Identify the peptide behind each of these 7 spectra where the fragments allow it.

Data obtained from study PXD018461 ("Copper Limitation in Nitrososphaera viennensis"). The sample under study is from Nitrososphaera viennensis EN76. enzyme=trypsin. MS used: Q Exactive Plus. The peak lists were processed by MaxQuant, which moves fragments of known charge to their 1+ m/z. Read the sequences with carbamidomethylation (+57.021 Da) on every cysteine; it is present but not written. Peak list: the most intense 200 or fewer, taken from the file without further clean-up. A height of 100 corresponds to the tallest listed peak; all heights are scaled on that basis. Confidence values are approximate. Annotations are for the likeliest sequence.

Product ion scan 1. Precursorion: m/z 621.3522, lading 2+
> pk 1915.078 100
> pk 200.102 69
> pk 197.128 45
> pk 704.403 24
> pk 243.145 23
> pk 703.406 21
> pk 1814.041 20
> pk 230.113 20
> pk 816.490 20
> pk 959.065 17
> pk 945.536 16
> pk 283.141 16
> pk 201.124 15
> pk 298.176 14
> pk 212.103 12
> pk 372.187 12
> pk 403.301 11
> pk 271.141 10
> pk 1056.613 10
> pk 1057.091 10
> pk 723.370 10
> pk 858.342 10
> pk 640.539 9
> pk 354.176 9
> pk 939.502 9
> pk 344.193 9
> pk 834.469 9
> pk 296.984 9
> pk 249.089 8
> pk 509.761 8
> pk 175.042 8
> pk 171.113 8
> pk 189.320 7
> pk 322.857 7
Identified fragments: none made
Candidate peptides: no confident match

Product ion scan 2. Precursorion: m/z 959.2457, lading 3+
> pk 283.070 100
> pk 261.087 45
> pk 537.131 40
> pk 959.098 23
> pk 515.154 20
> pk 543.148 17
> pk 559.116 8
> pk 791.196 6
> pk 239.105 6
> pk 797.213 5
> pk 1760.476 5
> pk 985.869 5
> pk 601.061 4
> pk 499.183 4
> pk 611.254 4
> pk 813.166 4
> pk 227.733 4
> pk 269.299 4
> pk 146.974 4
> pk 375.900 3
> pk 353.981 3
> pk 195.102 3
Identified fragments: none made
Candidate peptides: no confident match

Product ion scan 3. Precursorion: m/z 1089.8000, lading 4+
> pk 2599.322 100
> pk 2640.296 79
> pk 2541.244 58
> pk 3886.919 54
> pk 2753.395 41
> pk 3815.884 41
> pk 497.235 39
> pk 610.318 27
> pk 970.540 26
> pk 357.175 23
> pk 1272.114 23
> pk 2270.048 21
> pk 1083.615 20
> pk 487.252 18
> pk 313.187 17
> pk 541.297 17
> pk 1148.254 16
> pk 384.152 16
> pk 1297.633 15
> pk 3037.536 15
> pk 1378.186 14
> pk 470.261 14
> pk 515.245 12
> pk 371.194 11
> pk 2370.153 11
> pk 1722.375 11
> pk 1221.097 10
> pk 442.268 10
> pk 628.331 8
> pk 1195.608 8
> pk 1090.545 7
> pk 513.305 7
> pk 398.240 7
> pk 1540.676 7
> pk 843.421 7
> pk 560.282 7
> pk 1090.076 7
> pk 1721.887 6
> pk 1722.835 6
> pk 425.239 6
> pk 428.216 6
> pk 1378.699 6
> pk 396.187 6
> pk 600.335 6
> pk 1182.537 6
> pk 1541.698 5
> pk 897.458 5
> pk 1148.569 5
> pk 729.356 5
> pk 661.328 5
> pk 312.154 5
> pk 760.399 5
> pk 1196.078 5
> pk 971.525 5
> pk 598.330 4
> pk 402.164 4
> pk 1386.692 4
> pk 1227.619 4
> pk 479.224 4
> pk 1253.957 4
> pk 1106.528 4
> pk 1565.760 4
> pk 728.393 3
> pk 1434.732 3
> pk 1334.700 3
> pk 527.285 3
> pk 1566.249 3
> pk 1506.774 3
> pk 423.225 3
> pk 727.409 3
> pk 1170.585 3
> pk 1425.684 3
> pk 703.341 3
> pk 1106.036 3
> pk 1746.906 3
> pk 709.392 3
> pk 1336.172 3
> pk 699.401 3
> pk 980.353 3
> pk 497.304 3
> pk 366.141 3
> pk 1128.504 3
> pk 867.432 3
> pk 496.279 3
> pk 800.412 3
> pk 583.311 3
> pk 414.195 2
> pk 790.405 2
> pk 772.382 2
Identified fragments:
ion	m/z
y3 +FEK	423.225
y4 +H	560.282
y5 +T	661.328
y6 +V	760.399
y8 +PI	970.540
y9 +L	1083.615
y22	2599.322
y34	3815.884
y35 +A	3886.919
b4	357.175
b5 +L	470.261
b6 +A	541.297
b8 +GM	729.356
b13	1227.619
y24-H2O	2753.395
b10-H2O	897.458
a5	442.268
a6	513.305
internal PSK	313.187
internal GEAL	371.194
internal KTQE	487.252
Candidate peptides: {"VGEALAGMSVPSKTQETAPLFEQNSSRDLNDLPIVTHFEK": "good"}

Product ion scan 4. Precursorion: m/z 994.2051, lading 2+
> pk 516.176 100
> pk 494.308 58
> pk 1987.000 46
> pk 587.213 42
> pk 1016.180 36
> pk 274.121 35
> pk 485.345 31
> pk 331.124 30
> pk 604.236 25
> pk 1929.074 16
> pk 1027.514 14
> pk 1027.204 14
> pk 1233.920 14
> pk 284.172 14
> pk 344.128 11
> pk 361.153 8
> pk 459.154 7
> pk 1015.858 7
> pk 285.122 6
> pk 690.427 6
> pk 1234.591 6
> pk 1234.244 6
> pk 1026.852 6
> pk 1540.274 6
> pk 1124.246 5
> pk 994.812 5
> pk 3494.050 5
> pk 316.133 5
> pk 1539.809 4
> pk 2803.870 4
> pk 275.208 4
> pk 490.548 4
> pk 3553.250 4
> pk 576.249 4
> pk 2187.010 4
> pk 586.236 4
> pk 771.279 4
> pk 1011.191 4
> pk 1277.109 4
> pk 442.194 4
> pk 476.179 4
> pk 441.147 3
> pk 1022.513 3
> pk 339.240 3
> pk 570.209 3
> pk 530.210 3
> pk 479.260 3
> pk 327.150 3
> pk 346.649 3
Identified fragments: none made
Candidate peptides: no confident match

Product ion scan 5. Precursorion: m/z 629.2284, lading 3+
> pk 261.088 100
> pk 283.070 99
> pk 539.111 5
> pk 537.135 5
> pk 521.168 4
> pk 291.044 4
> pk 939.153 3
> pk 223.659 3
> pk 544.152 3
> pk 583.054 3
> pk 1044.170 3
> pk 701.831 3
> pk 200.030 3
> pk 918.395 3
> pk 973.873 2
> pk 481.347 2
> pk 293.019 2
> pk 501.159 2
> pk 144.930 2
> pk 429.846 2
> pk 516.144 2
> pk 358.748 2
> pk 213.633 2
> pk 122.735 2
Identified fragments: none made
Candidate peptides: unidentified

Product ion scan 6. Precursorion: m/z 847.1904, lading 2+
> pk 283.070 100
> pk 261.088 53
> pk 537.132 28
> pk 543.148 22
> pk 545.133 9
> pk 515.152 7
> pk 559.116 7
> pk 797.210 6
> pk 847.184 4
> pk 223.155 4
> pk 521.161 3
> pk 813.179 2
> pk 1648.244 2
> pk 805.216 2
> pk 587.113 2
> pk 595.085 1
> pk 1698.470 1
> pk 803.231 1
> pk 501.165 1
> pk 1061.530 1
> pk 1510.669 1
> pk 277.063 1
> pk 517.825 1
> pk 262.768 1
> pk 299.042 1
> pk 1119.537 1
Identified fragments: none made
Candidate peptides: unknown

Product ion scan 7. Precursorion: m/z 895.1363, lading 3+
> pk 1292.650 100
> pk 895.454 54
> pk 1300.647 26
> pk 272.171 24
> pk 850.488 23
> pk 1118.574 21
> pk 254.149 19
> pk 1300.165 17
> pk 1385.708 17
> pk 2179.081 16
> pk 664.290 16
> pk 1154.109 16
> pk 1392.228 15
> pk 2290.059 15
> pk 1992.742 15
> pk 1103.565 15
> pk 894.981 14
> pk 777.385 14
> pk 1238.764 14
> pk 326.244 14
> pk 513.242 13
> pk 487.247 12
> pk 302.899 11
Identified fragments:
ion	m/z
y11	1292.650
b3 +VII	326.244
Candidate peptides: {"VIIYSAQSM(ox)LGVIPMLYYINHGGK": "tentative"}